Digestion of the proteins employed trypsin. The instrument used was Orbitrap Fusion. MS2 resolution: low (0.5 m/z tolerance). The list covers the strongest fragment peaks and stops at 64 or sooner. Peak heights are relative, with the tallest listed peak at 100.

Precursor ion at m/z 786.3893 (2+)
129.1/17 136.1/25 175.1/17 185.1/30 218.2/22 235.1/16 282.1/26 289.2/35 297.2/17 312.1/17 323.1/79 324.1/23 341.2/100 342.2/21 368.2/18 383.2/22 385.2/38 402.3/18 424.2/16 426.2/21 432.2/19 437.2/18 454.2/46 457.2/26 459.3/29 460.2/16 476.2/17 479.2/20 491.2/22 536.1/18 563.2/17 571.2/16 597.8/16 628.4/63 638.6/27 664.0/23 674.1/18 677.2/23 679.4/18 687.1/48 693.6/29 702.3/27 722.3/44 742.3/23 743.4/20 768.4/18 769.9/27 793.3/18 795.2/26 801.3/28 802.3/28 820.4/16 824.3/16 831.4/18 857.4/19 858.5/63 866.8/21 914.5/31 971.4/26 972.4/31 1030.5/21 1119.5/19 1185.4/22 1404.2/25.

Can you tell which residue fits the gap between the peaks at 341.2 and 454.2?
The gap is 113.0, which matches leucine or isoleucine (L/I), residue mass 113.1.

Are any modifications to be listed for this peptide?
Yes, the following: cyclisation to pyroglutamate on the N-terminus.

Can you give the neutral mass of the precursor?
1570.764 Da, from (m/z − 1.00728) × 2.

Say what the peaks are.
218.2 → y2+
432.2 → y4+
628.4 → y6+
742.3 → y7+
857.4 → y8+
971.4 → y9+
341.2 → b3+
454.2 → b4+
129.1 → y1-H2O+
323.1 → b3-H2O+
437.2 → b4-NH3+
185.1 → a2+
426.2 → a4+

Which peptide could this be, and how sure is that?
[Gln->pyro-Glu]-QTQIFNDNPVDVAK
Confidence: high, 99%

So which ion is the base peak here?
m/z 341.2 is due to b3+, that is, the first 3 residues (QTQ), charge 1+.